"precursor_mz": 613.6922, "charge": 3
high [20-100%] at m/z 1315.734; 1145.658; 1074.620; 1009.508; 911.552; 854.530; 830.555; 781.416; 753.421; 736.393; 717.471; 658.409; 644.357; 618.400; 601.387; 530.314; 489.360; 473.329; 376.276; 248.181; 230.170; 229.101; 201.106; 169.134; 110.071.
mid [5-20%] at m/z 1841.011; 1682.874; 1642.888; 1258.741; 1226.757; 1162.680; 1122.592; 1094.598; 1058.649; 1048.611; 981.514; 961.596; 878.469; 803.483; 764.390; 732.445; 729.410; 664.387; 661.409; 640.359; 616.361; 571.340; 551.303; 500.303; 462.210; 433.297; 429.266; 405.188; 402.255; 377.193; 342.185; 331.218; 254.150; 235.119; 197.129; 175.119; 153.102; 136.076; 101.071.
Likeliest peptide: [+229.1629]-TAQNHPMLVELK[+229.1629], probability 99%
Elemental formula: C76[13C]8H141N19[15N]2O22S
Matched intensity: 59%
Cleavages seen: 11 of 11
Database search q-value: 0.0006
From protein: U6 snRNA-associated Sm-like protein LSm4 (LSM4, Q9Y4Z0)
Peak annotations: [(376.276, "y1"), (489.360, "y2"), (618.400, "y3"), (717.471, "y4"), (830.555, "y5"), (961.596, "y6"), (1058.649, "y7"), (331.218, "b1"), (402.255, "b2"), (530.314, "b3"), (644.357, "b4"), (781.416, "b5"), (878.469, "b6"), (1009.508, "b7"), (1122.592, "b8"), (764.390, "b5-NH3"), (616.361, "a4"), (753.421, "a5"), (981.514, "a7"), (1094.598, "a8"), (201.106, "int. PM-CO"), (229.101, "int. PM"), (235.119, "int. HP"), (342.185, "int. PML"), (101.071, "imm. Q"), (110.071, "imm. H"), (230.170, "intact tag")]

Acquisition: Material from Homo sapiens was analysed. The sample: material: esophageal biopsy; multiplexed: Barrett's esophagus, paired adjacent normal and non-Barrett's control biopsies. Enzymatic digestion was performed using trypsin. Instrument | Q Exactive HF-X. The peak lists were processed by MaxQuant, which moves fragments of known charge to their 1+ m/z.